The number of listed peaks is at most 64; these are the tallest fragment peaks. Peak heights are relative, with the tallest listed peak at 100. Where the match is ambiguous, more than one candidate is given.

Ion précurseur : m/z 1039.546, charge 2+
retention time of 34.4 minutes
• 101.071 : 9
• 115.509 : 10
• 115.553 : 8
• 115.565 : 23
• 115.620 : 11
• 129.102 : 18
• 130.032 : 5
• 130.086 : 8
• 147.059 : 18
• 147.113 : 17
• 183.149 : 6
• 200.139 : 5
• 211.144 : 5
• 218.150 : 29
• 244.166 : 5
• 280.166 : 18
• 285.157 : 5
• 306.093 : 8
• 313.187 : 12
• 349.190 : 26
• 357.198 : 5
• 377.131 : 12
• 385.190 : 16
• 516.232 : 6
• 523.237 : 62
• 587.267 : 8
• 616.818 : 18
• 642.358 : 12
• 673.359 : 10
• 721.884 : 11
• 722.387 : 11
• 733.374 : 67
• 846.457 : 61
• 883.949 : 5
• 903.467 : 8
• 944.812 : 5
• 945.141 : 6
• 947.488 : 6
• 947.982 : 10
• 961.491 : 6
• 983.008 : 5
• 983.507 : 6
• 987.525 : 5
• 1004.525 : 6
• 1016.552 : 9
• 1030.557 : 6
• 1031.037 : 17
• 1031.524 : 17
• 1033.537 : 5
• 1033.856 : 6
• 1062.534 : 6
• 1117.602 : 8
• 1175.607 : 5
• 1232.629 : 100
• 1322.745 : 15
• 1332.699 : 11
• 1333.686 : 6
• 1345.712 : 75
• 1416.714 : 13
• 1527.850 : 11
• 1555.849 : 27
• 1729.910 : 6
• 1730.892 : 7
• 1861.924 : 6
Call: LAQFEASRLTDLPIC[Propionamide]MAK
Estimated probability: 0.90
Close rivals: none in contention
Mods: propionamide on C15; Chemical formula: C91H152N24O27S2; Monoisotopic mass: 2077.0700 Da; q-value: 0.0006; Source protein: Formate--tetrahydrofolate ligase (fhs, B2UN63); Position in protein: 473-490; Neutral mass: 2077.077 Da; Order not shown by the fragments: F4-R8
Annotation: 101.071 (imm. Q), 129.102 (y1-H2O), 130.086 (y1-NH3), 147.113 (y1), 183.149 (LP-CO internal), 200.139 (y2-H2O), 211.144 (LP internal), 218.150 (y2), 306.093 (C[Propionamide]M internal), 313.187 (b3), 349.190 (y3), 377.131 (C[Propionamide]MA internal), 385.190 (PIC[Propionamide] internal), 516.232 (PIC[Propionamide]M internal), 523.237 (y4), 587.267 (PIC[Propionamide]MA internal), 616.818 (b11^2+), 673.359 (b12^2+), 721.884 (b13^2+), 722.387 (b13^2+ isotope), 733.374 (y6), 846.457 (y7), 903.467 (b8), 947.488 (y16^2+), 947.982 (y16^2+ isotope), 961.491 (y8), 983.008 (y17^2+), 983.507 (y17^2+ isotope), 1016.552 (b9), 1031.037 (precursor-NH3^2+), 1062.534 (y9), 1117.602 (b10), 1175.607 (y10), 1232.629 (b11), 1345.712 (b12), 1527.850 (a14), 1555.849 (b14)

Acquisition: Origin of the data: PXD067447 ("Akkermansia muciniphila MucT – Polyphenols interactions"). Sample source (organism): Akkermansia muciniphila ATCC BAA-835. Recorded for this sample: strain: MucT (ATCC BAA-835); material: cells; medium: basal medium; treatment: vehicle control; time: 21 h. The enzyme used for digestion was trypsin. For these measurements the instrument was Orbitrap Exploris 480 and fragmentation was done by HCD.